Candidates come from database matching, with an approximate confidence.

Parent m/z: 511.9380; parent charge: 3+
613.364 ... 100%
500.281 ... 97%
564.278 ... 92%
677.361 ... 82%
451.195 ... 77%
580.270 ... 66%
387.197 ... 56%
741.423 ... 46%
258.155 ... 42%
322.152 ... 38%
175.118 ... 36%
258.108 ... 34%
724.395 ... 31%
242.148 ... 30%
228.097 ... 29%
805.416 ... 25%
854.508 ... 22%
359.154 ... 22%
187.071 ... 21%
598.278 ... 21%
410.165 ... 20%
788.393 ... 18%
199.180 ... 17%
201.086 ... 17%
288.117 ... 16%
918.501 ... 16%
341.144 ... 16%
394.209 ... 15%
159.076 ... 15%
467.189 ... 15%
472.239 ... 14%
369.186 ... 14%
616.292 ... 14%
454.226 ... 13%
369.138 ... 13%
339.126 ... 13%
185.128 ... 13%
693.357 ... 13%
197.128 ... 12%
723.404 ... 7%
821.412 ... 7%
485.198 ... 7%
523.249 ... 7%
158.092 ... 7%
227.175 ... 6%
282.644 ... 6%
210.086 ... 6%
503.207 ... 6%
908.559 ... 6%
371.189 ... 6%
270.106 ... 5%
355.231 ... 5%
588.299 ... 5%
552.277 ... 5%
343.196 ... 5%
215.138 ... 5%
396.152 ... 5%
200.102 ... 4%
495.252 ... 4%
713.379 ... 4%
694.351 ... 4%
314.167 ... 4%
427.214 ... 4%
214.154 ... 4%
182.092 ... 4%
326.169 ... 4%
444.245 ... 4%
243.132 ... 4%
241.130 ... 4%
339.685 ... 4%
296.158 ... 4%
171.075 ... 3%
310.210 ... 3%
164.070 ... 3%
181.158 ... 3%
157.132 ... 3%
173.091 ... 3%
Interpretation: GSTGEALLQLLEM[Oxidation]R (prob. 99%)
Precursor mass error: +3.5 ppm; Matched intensity: 66%; Cleavages seen: 8 of 13; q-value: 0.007; Residues whose order the peaks leave open: G1-A6
Matched peaks:
158.092  y1-17
175.118  y1
228.097  b3-18
258.108  internal GEA
258.155  y2-64
270.106  internal TGE-18
282.644  y4^2
288.117  internal TGE
296.158  internal EAL-18
314.167  internal EAL
322.152  y2
355.231  internal LLQ
359.154  internal TGEA
371.189  internal GEAL
387.197  y3-64
394.209  y6-18^2
451.195  y3
485.198  b6-18
500.281  y4-64
503.207  b6
564.278  y4
588.299  a7
598.278  b7-18
613.364  y5-64
616.292  b7
677.361  y5
741.423  y6-64
788.393  y6-17
805.416  y6
854.508  y7-64
918.501  y7

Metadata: Digestion was done with trypsin. The mass spectrometer used for acquisition was Q Exactive.